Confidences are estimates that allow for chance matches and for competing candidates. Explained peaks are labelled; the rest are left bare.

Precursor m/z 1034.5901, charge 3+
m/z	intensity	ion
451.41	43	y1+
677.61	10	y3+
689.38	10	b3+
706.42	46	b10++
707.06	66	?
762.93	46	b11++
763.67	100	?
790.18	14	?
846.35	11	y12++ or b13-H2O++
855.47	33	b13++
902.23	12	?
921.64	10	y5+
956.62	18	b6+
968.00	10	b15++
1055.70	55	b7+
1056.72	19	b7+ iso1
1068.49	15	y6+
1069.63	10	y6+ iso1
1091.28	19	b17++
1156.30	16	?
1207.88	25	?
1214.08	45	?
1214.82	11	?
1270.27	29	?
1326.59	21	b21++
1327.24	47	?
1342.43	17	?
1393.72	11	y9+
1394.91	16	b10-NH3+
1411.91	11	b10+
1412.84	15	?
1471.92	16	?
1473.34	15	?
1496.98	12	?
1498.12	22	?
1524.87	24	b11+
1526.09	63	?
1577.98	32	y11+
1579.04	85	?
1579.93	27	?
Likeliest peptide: [TMTpro]-DRIPGIVPMQIPSPEVFEDLIK[TMTpro]
Certainty: very high, 99%
Formula: C130[13C]14H235N29[15N]4O39S
Bond coverage: 11 of 21
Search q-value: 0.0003
Taxon: Mus musculus

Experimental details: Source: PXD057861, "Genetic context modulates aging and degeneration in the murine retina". The specimen is from Mus musculus. Recorded for this sample: material: retina; mixed conditions: nine mouse strains at 4, 12 and 18 months, both sexes, plus pooled carrier channel. The proteins underwent trypsin digestion. The measurements used Orbitrap Eclipse as the mass spectrometer and CID for fragmentation. Fragment m/z values are accurate only to about 0.5.